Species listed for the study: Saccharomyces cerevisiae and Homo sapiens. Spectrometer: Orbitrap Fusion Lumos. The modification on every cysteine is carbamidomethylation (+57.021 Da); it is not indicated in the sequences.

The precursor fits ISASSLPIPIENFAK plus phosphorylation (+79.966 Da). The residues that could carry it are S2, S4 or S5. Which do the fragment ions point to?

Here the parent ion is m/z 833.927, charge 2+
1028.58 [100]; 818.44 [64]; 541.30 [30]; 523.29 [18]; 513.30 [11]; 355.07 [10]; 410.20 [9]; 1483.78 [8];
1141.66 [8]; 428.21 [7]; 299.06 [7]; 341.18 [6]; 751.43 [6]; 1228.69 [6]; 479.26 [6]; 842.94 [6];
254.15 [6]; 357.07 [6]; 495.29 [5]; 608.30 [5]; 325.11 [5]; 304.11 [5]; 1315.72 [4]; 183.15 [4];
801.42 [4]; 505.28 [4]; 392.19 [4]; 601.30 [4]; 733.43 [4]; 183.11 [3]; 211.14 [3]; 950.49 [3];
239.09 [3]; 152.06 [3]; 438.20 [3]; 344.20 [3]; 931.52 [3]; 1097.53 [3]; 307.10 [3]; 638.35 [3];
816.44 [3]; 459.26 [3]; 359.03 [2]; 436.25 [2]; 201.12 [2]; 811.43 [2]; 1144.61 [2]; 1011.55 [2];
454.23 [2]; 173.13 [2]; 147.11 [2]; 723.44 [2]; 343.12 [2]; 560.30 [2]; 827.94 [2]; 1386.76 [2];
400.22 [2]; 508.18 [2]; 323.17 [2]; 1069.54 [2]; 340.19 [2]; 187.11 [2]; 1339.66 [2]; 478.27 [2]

So it is S2: IS[Phospho]ASSLPIPIENFAK. The ions y12 at 1315.72 and y13 at 1386.76 fit S2 and not S4. Judged by y11 at 1228.69, y12 at 1315.72 and y13 at 1386.76, the fit is to S2 and not to S5.

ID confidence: strong, 95%
Assigned peaks:
y1 147.11
b2-H3PO4 183.11
int LP-CO 183.15
y2-NH3 201.12
int LP 211.14
b3-H3PO4 254.15
int PIE 340.19
b4-H3PO4 341.18
b5-H3PO4 428.21
int PIEN 454.23
y4 479.26
b5-H2O 508.18
b6-H3PO4 541.30
int PIENF 601.30
y5 608.30
b7-H3PO4 638.35
b8-H3PO4 751.43
y7-NH3 801.42
y7 818.44
y8 931.52
y9-NH3 1011.55
y9 1028.58
y10 1141.66
y11 1228.69
y12 1315.72
y13 1386.76